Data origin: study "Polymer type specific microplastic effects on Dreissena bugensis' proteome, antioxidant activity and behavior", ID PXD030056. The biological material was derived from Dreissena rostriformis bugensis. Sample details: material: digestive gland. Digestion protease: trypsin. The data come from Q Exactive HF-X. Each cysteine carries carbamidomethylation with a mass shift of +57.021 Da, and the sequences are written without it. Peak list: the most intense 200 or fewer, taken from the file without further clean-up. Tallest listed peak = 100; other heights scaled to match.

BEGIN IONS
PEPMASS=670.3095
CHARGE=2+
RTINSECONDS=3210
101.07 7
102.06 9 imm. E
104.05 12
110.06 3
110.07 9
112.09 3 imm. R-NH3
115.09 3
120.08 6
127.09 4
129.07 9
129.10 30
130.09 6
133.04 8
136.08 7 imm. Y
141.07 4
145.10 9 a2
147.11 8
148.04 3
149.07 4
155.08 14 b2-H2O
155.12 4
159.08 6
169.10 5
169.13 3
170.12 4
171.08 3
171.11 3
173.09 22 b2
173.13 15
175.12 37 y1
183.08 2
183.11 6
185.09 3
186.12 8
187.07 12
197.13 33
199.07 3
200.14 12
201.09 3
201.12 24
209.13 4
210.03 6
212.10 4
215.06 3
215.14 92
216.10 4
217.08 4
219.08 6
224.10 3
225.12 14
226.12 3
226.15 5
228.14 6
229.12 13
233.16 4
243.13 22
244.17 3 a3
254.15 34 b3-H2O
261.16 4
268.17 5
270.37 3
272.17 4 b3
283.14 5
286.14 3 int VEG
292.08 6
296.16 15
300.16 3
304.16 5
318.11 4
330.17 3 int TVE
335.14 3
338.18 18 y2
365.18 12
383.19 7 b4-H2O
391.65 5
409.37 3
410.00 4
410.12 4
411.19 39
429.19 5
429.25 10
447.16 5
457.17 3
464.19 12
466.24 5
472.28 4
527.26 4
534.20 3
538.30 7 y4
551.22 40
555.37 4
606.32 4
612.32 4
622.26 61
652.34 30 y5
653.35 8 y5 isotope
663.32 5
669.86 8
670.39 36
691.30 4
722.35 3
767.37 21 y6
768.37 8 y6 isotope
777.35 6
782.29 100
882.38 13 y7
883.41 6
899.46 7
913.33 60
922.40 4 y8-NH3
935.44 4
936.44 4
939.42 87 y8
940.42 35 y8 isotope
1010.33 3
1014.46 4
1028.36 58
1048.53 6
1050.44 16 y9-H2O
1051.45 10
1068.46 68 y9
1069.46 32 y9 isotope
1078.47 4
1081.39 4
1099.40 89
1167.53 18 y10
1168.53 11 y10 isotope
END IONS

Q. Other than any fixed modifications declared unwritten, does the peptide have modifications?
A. No.

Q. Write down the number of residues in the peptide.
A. 12 residues.

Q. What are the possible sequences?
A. ATVEGDDNSIYR (confidence 99%)

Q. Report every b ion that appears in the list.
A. b2 and b3.